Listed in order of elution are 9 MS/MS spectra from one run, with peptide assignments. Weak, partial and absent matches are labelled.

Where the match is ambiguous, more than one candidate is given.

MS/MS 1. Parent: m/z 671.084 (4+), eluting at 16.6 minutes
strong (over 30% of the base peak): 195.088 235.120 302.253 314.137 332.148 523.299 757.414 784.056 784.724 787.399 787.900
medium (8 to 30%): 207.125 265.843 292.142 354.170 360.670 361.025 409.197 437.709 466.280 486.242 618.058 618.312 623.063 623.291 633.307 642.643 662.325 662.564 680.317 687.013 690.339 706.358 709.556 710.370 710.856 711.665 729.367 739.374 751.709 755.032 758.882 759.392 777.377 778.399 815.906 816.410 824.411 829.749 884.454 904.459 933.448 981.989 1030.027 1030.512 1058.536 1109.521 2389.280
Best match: GHHPHGPPPH[Carbamidomethyl]GPPPHGHHPHGPPPR, 25% / GHHPHGPPPHGPPPHGHH[Carbamidomethyl]PHGPPPR, 15% / GHHPHGPPPHGPPPHGH[Carbamidomethyl]HPHGPPPR, 10% / GHHPHGPPPHGPPPH[Carbamidomethyl]GHHPHGPPPR, 10%
Same sequence; the site is what is uncertain.
Ions assigned (best match):
b2	195.088
int(HP-CO)	207.125
int(HP)	235.120
int(PH[Carbamidomethyl])	292.142
b3-H2O	314.137
b3	332.148
b7++	360.670
b8++	409.197
y4	466.280
b14+++	486.242
y5	523.299
b6	623.291
b13++	680.317
y19+++	687.013
y13++	710.370
y21+++	751.709
y7	757.414
y14++	758.882
y22+++	784.056
y15++	787.399
y15++ 13C	787.900
y23+++	829.749
y16++	884.454
y19++	1030.027
y20++	1058.536

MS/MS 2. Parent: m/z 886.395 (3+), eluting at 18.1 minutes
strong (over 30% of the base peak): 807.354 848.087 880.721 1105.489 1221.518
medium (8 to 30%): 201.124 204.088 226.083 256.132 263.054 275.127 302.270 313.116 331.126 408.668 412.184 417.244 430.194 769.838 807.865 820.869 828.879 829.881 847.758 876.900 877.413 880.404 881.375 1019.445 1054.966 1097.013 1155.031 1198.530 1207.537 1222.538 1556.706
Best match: SSSSVTASEAHPH[Carbamidomethyl]TPSSSDESDLER, 35%
Ions assigned:
int(VT)	201.124
b4-H2O	331.126
y3	417.244
b5-H2O	430.194
y14++	807.354
parent-H2O+++	880.404
parent-NH3+++	880.721
y18++	1019.445
y19++	1054.966
y20++	1105.489
y21++	1155.031
y22++	1198.530
y11	1221.518

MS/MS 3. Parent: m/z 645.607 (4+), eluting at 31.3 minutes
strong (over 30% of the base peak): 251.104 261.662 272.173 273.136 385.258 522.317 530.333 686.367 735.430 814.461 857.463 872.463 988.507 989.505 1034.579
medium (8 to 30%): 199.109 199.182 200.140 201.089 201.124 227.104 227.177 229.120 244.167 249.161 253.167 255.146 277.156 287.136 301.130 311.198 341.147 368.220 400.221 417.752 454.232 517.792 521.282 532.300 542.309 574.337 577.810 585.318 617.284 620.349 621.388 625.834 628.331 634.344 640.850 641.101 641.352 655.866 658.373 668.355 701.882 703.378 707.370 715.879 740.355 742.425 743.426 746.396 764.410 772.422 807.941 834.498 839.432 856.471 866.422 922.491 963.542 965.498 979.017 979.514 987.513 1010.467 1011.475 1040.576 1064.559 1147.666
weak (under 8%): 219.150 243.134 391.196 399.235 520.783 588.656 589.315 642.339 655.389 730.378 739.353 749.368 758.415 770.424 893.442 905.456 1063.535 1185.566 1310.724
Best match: LREWTKPENLYLAEVNVHLPR at M+2, 99%
Elemental formula: C118H185N33O32
Calculated mass: 2576.3863 Da
Share of listed intensity explained: 58%
Ions assigned:
int(PE-CO)	199.109
int(AE)	201.089
int(EV-CO)	201.124
int(PE)	227.104
int(EV)	229.120
int(LY-CO)	249.161
b2-NH3	253.167
y2-NH3	255.146
y4++	261.662
y2	272.173
int(LY)	277.156
y5++	311.198
int(PEN)	341.147
y6++	368.220
y3	385.258
b3	399.235
y7++	417.752
int(PENL)	454.232
y9++	517.792
b8++	520.783
b8++ 13C	521.282
y4	522.317
y10++	574.337
b9++	577.810
b4	585.318
y15+++	588.656
y5	621.388
b10-NH3++	625.834
b10++	634.344
parent-NH3++++	640.850
parent-NH3++++ 13C	641.101
parent-NH3++++ 13C2	641.352
y11++	655.866
a5	658.373
b5-H2O	668.355
b5	686.367
b11-NH3++	707.370
b11++	715.879
int(PENLYL)	730.378
y6	735.430
b12++	772.422
b13++	807.941
b6	814.461
y7	834.498
b14++	872.463
y8	963.542
b16++	979.017
b16++ 13C	979.514
y9	1034.579
y10	1147.666
y11	1310.724

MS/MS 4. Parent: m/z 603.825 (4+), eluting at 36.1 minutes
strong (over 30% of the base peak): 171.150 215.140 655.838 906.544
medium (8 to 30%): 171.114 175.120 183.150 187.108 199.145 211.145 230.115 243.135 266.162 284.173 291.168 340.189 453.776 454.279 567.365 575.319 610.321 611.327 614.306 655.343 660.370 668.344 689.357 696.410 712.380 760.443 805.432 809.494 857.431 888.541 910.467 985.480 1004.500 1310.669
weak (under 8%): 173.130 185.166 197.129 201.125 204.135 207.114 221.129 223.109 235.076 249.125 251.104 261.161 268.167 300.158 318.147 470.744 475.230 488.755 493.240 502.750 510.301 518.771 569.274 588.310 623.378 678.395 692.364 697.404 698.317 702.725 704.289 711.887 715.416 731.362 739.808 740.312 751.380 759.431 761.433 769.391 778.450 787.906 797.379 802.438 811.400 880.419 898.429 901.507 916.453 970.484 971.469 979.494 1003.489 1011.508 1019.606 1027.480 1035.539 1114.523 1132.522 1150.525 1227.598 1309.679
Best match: IEGSSSHLVTFSM[Oxidation]LPLEIGLHK at M+1, 99%
Elemental formula: C108H175N27O33S
Calculated mass: 2410.2566 Da
Share of listed intensity explained: 38%
Protein's organism: Equus caballus
Ions assigned:
a2	215.140
b2	243.135
y2-H2O	266.162
y2	284.173
b3	300.158
y6-NH3++	340.189
y8++	453.776
y4	454.279
y5	567.365
y10-NH3++	575.319
b12-H2O++	614.306
int(PLEIGL)	623.378
y6-H2O	678.395
y12-NH3++	692.364
y6	696.410
b7	698.317
y7	809.494
b8	811.400
y8-H2O	888.541
y8	906.544
b9	910.467
b18++	979.494
b10	1011.508
b12-H2O	1227.598

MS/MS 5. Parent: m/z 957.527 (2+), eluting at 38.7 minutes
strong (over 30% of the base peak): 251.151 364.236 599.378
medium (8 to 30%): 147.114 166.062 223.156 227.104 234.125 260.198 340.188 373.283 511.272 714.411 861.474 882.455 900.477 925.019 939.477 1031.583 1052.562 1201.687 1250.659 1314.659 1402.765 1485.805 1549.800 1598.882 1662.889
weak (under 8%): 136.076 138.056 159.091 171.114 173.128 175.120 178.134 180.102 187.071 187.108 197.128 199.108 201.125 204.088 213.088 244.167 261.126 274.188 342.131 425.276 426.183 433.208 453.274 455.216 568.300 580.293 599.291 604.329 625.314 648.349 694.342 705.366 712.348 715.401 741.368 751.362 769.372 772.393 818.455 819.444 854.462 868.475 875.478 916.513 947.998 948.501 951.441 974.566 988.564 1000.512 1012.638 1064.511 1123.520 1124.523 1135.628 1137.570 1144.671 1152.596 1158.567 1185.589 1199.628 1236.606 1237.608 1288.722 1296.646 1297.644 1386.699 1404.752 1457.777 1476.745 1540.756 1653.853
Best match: IHLM[Oxidation]NSGIGLFDPELLK at M+1, 99%
Elemental formula: C87H141N21O25S
Calculated mass: 1912.0128 Da
Share of listed intensity explained: 78%
Protein's organism: Equus caballus
Ions assigned:
y1	147.114
int(GI)	171.114
int(PE-CO)	199.108
int(DP)	213.088
a2	223.156
int(PE)	227.104
b2	251.151
y2	260.198
int(LM[Oxidation])	261.126
int(PEL)	340.188
int(DPE)	342.131
b3	364.236
y3	373.283
int(GLFD)	433.208
int(PELL)	453.274
int(DPEL)	455.216
b4	511.272
y5	599.378
b5	625.314
b6-CH4SO	648.349
b6-H2O	694.342
b6	712.348
y6	714.411
b7-H2O	751.362
b7	769.372
b8-CH4SO	818.455
a8	854.462
y7	861.474
y16-CH4SO++	868.475
b9-CH4SO	875.478
b8	882.455
y16++	900.477
parent-CH4SO++	925.019
b9	939.477
parent-NH3++	948.501
y8	974.566
b10-CH4SO	988.564
y9	1031.583
b10	1052.562
b11-CH4SO	1135.628
y10	1144.671
b11	1199.628
y11	1201.687
b12-CH4SO	1250.659
y12	1288.722
b12-H2O	1296.646
b12-H2O 13C	1297.644
b12	1314.659
y13	1402.765
y14-CH4SO	1485.805
b14	1540.756
y14	1549.800
y15-CH4SO	1598.882
b15	1653.853
y15	1662.889

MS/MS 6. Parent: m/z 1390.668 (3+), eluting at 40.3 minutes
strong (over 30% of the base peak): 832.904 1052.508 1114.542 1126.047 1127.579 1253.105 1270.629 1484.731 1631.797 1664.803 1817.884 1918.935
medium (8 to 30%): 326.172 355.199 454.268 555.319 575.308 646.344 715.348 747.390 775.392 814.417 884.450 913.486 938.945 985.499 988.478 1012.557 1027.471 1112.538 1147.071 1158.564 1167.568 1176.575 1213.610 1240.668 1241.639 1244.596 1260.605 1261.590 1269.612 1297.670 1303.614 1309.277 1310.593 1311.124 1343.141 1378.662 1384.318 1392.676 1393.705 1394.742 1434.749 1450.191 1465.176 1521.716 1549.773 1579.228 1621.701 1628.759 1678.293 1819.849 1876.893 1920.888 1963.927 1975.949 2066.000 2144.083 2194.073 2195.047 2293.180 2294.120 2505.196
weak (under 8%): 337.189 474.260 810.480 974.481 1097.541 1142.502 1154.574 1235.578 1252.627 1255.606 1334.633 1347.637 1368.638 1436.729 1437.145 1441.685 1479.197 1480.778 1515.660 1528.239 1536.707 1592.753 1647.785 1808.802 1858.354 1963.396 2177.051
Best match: KPEVTC[Carbamidomethyl]VVVDLGHDDPDVQFTWFVDGVETHTATTEPK at M+1, 99%
Elemental formula: C185H278N46O62S
Calculated mass: 4167.9735 Da
Share of listed intensity explained: 79%
Protein's organism: Equus caballus
Ions assigned:
int(PEV)	326.172
b3-H2O	337.189
b3	355.199
b4	454.268
y4	474.260
b5	555.319
y5	575.308
y6	646.344
b6	715.348
y7	747.390
b14++	775.392
b7	814.417
b15++	832.904
y8	884.450
b8	913.486
b17++	938.945
y9	985.499
b18++	988.478
b9	1012.557
b19++	1052.508
y19++	1097.541
y10	1114.542
b20++	1126.047
b10	1127.579
y20++	1147.071
b21-H2O++	1167.568
b21++	1176.575
y11	1213.610
b11	1240.668
y22-NH3++	1244.596
y12-H2O	1252.627
y22++	1253.105
b22-H2O++	1260.605
b22++	1269.612
y12	1270.629
b23-NH3++	1334.633
b23++	1343.141
y36+++	1347.637
y13-NH3	1368.638
b24++	1392.676
b13	1434.749
b25-NH3++	1441.685
b25++	1450.191
y26++	1465.176
y14	1484.731
y27++	1521.716
b27++	1528.239
b14	1549.773
y28++	1579.228
b28++	1592.753
y29++	1628.759
y15	1631.797
b15-NH3	1647.785
b15	1664.803
y30++	1678.293
y16	1817.884
b17	1876.893
y17	1918.935
y35-NH3++	1963.927
b18	1975.949
y18	2066.000
y19	2194.073
y22	2505.196

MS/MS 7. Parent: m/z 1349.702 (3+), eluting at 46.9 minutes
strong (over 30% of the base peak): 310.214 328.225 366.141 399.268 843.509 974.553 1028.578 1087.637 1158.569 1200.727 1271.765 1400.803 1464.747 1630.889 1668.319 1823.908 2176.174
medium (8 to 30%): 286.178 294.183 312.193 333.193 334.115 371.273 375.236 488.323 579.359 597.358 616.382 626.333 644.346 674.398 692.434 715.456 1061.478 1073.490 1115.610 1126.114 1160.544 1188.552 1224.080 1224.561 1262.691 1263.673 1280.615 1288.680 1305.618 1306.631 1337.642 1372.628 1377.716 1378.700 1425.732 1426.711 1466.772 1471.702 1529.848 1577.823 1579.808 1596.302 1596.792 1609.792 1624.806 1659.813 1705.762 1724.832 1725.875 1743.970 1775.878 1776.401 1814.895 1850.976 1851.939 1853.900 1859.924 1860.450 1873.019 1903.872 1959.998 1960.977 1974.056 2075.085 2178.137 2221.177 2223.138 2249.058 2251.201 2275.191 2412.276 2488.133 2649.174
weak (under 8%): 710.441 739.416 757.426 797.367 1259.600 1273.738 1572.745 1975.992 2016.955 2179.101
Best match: ITLAPTISGPEDFQYHVTTTELTEEAILMQVQLVTR at M+2, 99%
Elemental formula: C180H290N44O59S
Calculated mass: 4044.0765 Da
Share of listed intensity explained: 56%
Protein's organism: Equus caballus
Ions assigned:
int(TLA)	286.178
int(PTI-H2O)	294.183
b3-H2O	310.214
int(PTI)	312.193
b3	328.225
y3	375.236
b4	399.268
y4	488.323
b6-H2O	579.359
b6	597.358
y5	616.382
b7-H2O	692.434
b7	710.441
y6	715.456
y7	843.509
y8	974.553
y9	1087.637
y10	1200.727
y11	1271.765
y12	1400.803
y24++	1425.732
y13	1529.848
y27++	1596.302
y27++ 13C	1596.792
y28++	1624.806
y14	1630.889
y29-NH3++	1659.813
y29++	1668.319
y15	1743.970
y32-H2O++	1814.895
y32++	1823.908
b17-H2O	1851.939
y16	1873.019
y17	1974.056
y18	2075.085
y19	2176.174
y20	2275.191
y21	2412.276

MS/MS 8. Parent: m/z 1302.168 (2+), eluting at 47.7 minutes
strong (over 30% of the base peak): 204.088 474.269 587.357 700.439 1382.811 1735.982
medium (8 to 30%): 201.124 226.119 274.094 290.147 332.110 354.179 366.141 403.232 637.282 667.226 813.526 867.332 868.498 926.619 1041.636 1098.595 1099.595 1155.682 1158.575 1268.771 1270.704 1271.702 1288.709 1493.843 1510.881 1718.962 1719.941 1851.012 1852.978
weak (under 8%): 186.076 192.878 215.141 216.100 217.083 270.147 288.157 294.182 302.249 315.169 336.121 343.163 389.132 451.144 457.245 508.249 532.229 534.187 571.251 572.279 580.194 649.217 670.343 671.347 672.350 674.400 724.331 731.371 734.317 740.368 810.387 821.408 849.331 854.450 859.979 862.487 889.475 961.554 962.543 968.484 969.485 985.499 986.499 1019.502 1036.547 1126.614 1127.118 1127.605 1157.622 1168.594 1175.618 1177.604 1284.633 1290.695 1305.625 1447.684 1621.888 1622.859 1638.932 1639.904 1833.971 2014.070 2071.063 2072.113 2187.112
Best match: SISEN[Deamidated]GYDPQQNLNDLLLLALDR at M+1, 90%
Elemental formula: C112H180N30O41
Calculated mass: 2601.2922 Da
Share of listed intensity explained: 57%
Protein's organism: Equus caballus
Ions assigned:
b2	201.124
int(SE)	217.083
int(PQ)	226.119
b3-H2O	270.147
b3	288.157
y2	290.147
int(SEN[Deamidated])	332.110
int(N[Deamidated]GY)	336.121
int(LND)	343.163
int(PQQ)	354.179
int(SEN[Deamidated]G)	389.132
y3	403.232
y4-NH3	457.245
y4	474.269
b5	532.229
y5	587.357
y6	700.439
y7	813.526
b8-H2O	849.331
y15-NH3++	859.979
b8	867.332
y15++	868.498
y8	926.619
y9	1041.636
y10	1155.682
y11	1268.771
y12	1382.811
y13-NH3	1493.843
y13	1510.881
y14-NH3	1621.888
y14	1638.932
y15-NH3	1718.962
y15	1735.982
y16-NH3	1833.971
y16	1851.012
y17	2014.070

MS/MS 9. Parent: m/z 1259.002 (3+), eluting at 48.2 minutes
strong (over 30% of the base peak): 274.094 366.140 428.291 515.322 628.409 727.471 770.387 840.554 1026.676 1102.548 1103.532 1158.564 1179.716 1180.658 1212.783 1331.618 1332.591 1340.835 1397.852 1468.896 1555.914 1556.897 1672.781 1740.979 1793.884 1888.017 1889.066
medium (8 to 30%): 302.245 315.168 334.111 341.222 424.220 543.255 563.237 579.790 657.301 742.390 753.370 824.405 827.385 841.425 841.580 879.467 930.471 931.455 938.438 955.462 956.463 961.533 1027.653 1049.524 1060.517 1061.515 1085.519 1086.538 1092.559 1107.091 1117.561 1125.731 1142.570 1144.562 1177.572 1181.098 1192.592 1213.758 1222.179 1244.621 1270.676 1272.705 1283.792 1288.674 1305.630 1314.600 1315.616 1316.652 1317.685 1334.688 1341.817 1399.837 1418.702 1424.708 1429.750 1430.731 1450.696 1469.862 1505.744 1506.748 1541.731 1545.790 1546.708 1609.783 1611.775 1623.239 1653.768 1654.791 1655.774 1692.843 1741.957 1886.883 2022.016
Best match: WVQENIANFGGDPGSVTIFGQSAGGASVSVLVLSPLAK at M+2, 85% / WVQENIANFGGDPGSVTIFGQ[Deamidated]SAGGASVSVLVLSPLAK at M+1, 10%
The extra dalton could be deamidation or an isotope peak.
Elemental formula: C170H266N44O53
Calculated mass: 3771.9472 Da
Share of listed intensity explained: 43%
Protein's organism: Equus caballus
Ions assigned (best match):
int(GASV)	315.168
y4	428.291
y5	515.322
b4	543.255
y6	628.409
b5	657.301
y7	727.471
a6	742.390
b6-NH3	753.370
b6	770.387
b7-NH3	824.405
y8	840.554
b7	841.425
b8-NH3	938.438
b8	955.462
b8 13C	956.463
y10	1026.676
b9-NH3	1085.519
b9	1102.548
y11	1125.731
y12	1212.783
y27-NH3++	1270.676
y13	1283.792
b12-NH3	1314.600
b12	1331.618
y14	1340.835
y15	1397.852
y16	1468.896
y17	1555.914
b16-H2O	1653.768
b16-NH3	1654.791
y19	1740.979
y20	1888.017

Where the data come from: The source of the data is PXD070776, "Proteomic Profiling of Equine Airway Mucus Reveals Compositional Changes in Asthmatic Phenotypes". Sample: Equus caballus. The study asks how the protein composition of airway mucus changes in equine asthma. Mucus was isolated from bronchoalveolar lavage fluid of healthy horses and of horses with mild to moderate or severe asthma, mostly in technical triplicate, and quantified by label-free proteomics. Experimental condition: material: airway mucus from bronchoalveolar lavage fluid; extract: Alcian Blue precipitated mucus pellet, FASP tryptic digest. The peptides come from proteins digested with trypsin. Instrument used: Q Exactive HF. Fragmentation used: HCD.